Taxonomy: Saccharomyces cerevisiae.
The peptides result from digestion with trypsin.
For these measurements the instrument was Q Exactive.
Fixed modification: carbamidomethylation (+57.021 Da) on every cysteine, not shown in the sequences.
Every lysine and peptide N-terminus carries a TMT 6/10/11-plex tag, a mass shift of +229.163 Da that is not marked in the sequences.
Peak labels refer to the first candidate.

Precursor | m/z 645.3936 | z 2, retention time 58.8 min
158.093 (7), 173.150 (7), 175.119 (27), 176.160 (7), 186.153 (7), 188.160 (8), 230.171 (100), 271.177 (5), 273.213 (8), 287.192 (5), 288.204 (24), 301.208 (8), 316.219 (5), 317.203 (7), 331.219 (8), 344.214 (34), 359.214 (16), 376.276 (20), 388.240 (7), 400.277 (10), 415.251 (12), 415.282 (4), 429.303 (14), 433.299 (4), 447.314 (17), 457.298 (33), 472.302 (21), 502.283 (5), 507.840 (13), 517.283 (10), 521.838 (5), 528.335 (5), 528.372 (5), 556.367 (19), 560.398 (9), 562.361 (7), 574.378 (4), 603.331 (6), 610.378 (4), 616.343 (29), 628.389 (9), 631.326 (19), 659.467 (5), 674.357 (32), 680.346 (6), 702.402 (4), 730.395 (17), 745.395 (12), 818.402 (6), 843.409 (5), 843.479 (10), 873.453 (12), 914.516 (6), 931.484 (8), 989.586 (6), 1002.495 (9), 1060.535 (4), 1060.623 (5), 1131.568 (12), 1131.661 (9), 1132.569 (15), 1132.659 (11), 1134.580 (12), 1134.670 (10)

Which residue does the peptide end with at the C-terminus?
Lysine (K)

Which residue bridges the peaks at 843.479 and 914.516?
The observed gap, 71.037, agrees with the residue mass of alanine (A), 71.037.

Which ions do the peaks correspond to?
230.171 intact tag
376.276 y1
631.326 b4
730.395 b5
447.314 y2
429.303 y2-H2O
843.479 b6
560.398 y3
301.208 b1
273.213 a1
388.240 b2
989.586 y7
603.331 a4
914.516 b7
502.283 b3
659.467 y4
702.402 a5

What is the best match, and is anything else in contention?
ASNEVIAK - 0.99

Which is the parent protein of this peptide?
Large ribosomal subunit protein eL20A (RPL20A, P0CX23), residues 31 to 38.

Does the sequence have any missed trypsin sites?
It has none.